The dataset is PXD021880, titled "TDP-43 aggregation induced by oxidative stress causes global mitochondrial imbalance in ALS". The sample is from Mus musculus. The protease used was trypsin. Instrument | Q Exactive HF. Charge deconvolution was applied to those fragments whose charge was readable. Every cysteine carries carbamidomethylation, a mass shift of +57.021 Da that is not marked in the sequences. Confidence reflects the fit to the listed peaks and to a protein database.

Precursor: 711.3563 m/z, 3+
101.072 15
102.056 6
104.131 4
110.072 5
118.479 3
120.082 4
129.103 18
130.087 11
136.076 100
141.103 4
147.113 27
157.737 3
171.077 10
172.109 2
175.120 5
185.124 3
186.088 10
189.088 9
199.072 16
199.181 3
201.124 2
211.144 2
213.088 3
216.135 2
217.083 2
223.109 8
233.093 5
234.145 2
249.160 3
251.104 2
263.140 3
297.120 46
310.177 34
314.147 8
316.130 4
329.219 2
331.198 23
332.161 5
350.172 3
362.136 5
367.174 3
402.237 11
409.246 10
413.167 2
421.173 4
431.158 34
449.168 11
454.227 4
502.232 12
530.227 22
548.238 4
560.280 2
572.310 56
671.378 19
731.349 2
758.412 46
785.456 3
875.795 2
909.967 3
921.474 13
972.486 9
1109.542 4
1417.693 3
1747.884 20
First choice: QGQAPLNNSLHGPCLE[Methyl]APSK
Assignment confidence: long shot
What each peak is:
mz,ion
101.072,a1
110.072,imm(H)
129.103,y1-H2O
130.087,y1-NH3
147.113,y1
186.088,b2
216.135,y2-H2O
234.145,y2
297.120,b3-NH3
314.147,b3
331.198,y3
367.174,b4-H2O
402.237,y4
909.967,y17++
972.486,y9
1109.542,y10
1747.884,y16